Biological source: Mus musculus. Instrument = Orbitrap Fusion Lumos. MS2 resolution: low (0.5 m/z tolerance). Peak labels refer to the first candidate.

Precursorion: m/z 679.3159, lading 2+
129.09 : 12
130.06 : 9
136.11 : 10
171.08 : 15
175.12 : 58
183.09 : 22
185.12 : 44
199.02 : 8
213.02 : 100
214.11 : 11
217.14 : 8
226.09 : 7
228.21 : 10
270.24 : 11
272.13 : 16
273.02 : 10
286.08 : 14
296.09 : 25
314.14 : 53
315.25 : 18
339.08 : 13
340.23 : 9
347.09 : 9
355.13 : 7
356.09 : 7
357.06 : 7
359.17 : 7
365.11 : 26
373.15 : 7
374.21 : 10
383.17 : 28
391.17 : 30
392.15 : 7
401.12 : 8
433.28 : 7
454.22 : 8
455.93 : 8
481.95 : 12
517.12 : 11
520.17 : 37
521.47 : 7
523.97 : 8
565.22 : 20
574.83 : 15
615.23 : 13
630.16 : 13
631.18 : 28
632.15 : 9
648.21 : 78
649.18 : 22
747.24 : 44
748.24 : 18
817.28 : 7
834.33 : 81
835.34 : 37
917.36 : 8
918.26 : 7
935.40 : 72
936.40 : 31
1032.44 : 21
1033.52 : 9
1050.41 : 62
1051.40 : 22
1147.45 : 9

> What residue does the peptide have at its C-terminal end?
The residue is arginine (R).

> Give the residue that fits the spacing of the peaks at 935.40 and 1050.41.
For a gap of 115.01, the match is aspartate (D), with residue mass 115.03.

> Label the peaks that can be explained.
175.12 (y1 +R); 391.17 (y3 +TD); 520.17 (y4 +E); 648.21 (y5 +Q); 747.24 (y6 +V); 834.33 (y7 +S); 935.40 (y8 +T); 1050.41 (y9 +D); 1147.45 (y10 +P); 272.13 (y2-H2O); 373.15 (y3-H2O); 630.16 (y5-H2O); 631.18 (y5-NH3); 817.28 (y7-NH3); 917.36 (y8-H2O); 1032.44 (y9-H2O); 565.22 (y10-H2O++); 183.09 (a2); 374.21 (y6++ or y3-NH3); 392.15 (y3 13C); 632.15 (y5-NH3 13C); 649.18 (y5 13C); 748.24 (y6 13C); 835.34 (y7 13C); 936.40 (y8 13C); 1033.52 (y9-H2O 13C)

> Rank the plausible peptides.
(-nh3)-QVPDTSVQETDR
Chance of being right: 99%

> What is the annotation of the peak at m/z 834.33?
m/z 834.33 represents y7, namely the last 7 residues (SVQETDR), charge 1+.

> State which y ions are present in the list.
y1, y3, y4, y5, y6, y7, y8, y9 and y10.

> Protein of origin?
ER membrane protein complex subunit 4 (Emc4, Q9CZX9), residues 51 to 62.